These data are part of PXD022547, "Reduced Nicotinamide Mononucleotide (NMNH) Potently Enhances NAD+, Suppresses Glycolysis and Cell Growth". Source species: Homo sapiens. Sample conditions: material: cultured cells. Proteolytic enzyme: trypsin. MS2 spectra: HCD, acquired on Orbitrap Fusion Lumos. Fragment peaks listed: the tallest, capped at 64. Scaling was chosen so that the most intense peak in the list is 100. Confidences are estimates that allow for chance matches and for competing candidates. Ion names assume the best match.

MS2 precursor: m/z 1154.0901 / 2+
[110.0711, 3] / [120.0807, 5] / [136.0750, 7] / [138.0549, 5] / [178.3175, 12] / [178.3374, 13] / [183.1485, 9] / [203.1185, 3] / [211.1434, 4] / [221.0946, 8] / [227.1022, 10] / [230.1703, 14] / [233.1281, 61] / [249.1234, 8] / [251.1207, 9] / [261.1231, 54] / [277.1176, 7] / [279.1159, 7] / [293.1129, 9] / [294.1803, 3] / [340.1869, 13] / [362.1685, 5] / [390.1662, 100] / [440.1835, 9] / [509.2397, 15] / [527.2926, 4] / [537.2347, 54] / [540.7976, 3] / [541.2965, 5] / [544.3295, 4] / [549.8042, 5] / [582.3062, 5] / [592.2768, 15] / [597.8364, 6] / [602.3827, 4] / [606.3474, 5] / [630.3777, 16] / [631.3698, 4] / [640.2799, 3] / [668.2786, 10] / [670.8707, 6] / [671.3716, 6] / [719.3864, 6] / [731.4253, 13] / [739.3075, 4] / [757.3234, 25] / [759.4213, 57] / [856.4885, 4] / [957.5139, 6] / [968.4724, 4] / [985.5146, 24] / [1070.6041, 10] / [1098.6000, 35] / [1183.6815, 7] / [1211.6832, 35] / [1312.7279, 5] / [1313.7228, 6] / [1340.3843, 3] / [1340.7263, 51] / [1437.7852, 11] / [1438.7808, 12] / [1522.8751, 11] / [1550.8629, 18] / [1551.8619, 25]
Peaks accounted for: PYE internal at 390.1662; b5 at 759.4213; PYEF internal at 537.2347; b10 at 1340.7263; b8 at 1098.6000; b9 at 1211.6832; y6 at 757.3234; b12 isotope at 1551.8619; b7 at 985.5146; b12 at 1550.8629; b4 at 630.3777; tag ion at 230.1703; a5 at 731.4253; PEL internal at 340.1869; b11 isotope at 1438.7808; a12 at 1522.8751; b11 at 1437.7852; a8 at 1070.6041; PYEFM internal at 668.2786; YEF internal at 440.1835; y2 at 221.0946; imm Y at 136.0750; a9 at 1183.6815; a10 isotope at 1313.7228; b10^2 isotope at 671.3716; b10^2 at 670.8707; b9-17^2 at 597.8364; b11^2 at 719.3864; a10 at 1312.7279; imm F at 120.0807; b9^2 at 606.3474; GK[TMT6plex]E internal at 544.3295; y6-18 at 739.3075; a4 at 602.3827
Hits: {"TNGK[TMT6plex]EPELLEPIPYEFMA": "99%"}
Modifications: a TMT 6/10/11-plex tag on K4 | Molecular formula: C103[13C]4H164N21[15N]O32S | Calculated monoisotopic mass: 2306.1707 Da | Mass error: -2.2 ppm | Backbone bonds with an ion: 9 of 17 | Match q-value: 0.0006 | Measured neutral mass: 2306.166 Da | Order not fixed by the main ion series: T1-K4, P6-E7, P13-F16, M17-A18